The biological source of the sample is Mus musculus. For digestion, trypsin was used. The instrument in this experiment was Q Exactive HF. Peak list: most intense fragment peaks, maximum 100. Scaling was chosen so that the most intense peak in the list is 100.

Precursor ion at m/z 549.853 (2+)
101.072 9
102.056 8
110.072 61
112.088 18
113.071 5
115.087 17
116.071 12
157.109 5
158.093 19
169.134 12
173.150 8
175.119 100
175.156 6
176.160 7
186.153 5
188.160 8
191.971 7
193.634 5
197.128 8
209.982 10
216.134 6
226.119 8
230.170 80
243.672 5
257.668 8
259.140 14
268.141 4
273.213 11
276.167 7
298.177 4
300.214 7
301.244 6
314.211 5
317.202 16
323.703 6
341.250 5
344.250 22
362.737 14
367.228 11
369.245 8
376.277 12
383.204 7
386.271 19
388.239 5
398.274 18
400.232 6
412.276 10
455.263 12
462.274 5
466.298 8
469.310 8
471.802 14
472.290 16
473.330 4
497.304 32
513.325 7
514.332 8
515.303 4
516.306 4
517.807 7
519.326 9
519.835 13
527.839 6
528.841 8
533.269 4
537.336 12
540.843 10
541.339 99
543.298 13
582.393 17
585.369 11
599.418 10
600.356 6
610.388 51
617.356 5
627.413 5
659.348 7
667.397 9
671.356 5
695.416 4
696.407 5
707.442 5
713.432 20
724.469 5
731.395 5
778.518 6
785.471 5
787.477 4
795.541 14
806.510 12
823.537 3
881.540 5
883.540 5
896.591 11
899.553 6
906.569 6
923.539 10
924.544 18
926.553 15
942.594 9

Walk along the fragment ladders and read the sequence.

Precursor at m/z 549.853 and 2+, hence neutral mass 1097.691 Da.

Starting from water plus a proton (19.018), the y series reads from the C-terminus:
y1 175.119: +156.101 = R
y2 276.167: +101.048 = T
y4 472.290: +196.123 = a gap (could be P + V, in either order)
y5 585.369: +113.079 = L/I
y6 713.432: +128.063 = Q
Taking the last y ion from MH+ leaves 385.27 = R with the terminal +229.16

b ions read from the N-terminal end; the starting point is a proton (1.007):
b1 386.271: +385.264 = R with the terminal +229.16
b2 514.332: +128.061 = Q
b3 627.413: +113.081 = L/I
b4 724.469: +97.056 = P
b5 823.537: +99.068 = V
Gap between the last b ion and the whole peptide (MH+, less water): 257.15 = a gap (could be R + T, in either order)

The peptide that matches is [TMT6plex]-RQLPVTR, with a calculated mass of 1097.687 Da. The mass differences alone cannot distinguish L from I.

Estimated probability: 99%
Matched peaks: 175.119 y1, 276.167 y2, 472.290 y4, 585.369 y5, 713.432 y6, 386.271 b1, 514.332 b2, 627.413 b3, 724.469 b4, 362.737 b4 2+, 823.537 b5, 412.276 b5 2+, 157.109 y1-H2O, 158.093 y1-NH3, 259.140 y2-NH3, 455.263 y4-NH3, 695.416 y6-H2O, 696.407 y6-NH3, 497.304 b2-NH3, 610.388 b3-NH3, 707.442 b4-NH3, 806.510 b5-NH3, 906.569 b6-H2O, 599.418 a3, 795.541 a5, 540.843 precursor-H2O 2+, 541.339 precursor-NH3 2+, 298.177 internal PVT, 101.072 Imm-Q, 112.088 Imm-R-NH3, 230.170 cleaved tag